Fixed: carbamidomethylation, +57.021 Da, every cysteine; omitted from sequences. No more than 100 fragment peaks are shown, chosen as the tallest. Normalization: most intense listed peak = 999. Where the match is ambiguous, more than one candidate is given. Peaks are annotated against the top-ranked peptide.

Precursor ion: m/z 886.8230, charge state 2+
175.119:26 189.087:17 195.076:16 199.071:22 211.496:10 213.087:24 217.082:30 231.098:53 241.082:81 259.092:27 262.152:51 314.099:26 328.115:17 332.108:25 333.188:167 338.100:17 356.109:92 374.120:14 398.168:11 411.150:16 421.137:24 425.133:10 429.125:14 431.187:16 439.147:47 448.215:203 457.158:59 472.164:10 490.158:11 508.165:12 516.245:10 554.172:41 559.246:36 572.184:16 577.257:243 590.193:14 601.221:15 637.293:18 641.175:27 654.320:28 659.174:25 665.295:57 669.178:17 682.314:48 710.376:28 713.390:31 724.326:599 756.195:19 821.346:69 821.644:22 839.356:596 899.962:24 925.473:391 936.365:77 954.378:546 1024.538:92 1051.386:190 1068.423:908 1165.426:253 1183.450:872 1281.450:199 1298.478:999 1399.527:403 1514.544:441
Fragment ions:
175.119 → y1
189.087 → internal DT-28
199.071 → internal DT-18
217.082 → internal DT
231.098 → a2
241.082 → b2-18
259.092 → b2
262.152 → y2
314.099 → internal DTD-18
332.108 → internal DTD
333.188 → y3
356.109 → b3-18
374.120 → b3
431.187 → y4-17
448.215 → y4
457.158 → b4-18
559.246 → y5-18
572.184 → b5-18
577.257 → y5
590.193 → b5
724.326 → y6
821.346 → y7-18
839.356 → y7
936.365 → y8-18
954.378 → y8
1068.423 → y9
1183.450 → y10
1281.450 → y11-17
1298.478 → y11
1399.527 → y12
1514.544 → y13
Likeliest peptide: EEDTDDNDDFEDASR
Certainty: 99%
PTMs: none | Calculated mass: 1771.6293 Da | Precursor mass error: +1.2 ppm | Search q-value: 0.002 | Neutral mass: 1771.631 Da | Peptide ends: one end was not made by the enzyme | Residues the ladder does not order: none

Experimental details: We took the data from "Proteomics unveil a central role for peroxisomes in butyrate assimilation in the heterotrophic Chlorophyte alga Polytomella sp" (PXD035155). The sample was prepared from Polytomella sp. SAG 198.80. The study asks which metabolic pathways let the non-photosynthetic green alga Polytomella sp. assimilate butyrate, a volatile fatty acid found in dark fermentation effluents. Cells were grown on acetate or butyrate at 1 gC/L, sampled in exponential phase and compared by label-free quantitative proteomics, with three biological replicates per carbon source. Experimental condition: strain: SAG 198.80; material: cells; medium: HAP medium with acetate (1 gC/L); time: exponential growth phase. Digestion was done with trypsin. The spectra were recorded on Q Exactive HF.